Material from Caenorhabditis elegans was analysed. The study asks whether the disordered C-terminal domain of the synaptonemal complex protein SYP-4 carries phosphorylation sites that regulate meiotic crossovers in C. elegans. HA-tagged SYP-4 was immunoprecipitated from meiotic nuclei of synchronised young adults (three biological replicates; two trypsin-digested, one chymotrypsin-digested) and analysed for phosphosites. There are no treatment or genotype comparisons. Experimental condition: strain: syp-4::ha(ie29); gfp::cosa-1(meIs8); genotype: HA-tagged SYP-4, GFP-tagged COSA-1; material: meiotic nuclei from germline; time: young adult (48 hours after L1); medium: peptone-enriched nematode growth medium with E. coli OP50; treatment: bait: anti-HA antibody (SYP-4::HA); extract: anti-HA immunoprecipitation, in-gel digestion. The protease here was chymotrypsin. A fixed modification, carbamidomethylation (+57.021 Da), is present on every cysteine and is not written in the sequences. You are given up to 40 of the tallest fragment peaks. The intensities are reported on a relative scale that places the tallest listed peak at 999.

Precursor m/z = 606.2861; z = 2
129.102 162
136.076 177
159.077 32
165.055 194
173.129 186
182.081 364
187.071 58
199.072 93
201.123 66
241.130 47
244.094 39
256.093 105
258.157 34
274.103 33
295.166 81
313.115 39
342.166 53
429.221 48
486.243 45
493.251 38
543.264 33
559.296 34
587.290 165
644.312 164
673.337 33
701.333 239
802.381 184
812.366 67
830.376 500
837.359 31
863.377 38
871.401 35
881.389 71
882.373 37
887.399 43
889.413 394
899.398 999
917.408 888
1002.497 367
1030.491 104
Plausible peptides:
#1 TRGNGTGGESIY (confidence 0.99)
Molecular formula: C49H78N16O20 | Error: -0.2 ppm | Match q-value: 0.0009
Fragment annotation: Y immonium at 136.076, int. GT at 159.077, int. SI-CO at 173.129, y1 at 182.081, int. GE at 187.071, int. SI at 201.123, b2-NH3 at 241.130, int. GGE at 244.094, int. GES-H2O at 256.093, b2 at 258.157, int. GES at 274.103, y2 at 295.166, b8-H2O^2+ at 342.166, b4 at 429.221, b5 at 486.243, a6 at 559.296, b6 at 587.290, b7 at 644.312, a8 at 673.337, b8 at 701.333, a9 at 802.381, b9-H2O at 812.366, b9 at 830.376, a10 at 889.413, b10-H2O at 899.398, b10 at 917.408, a11 at 1002.497, b11 at 1030.491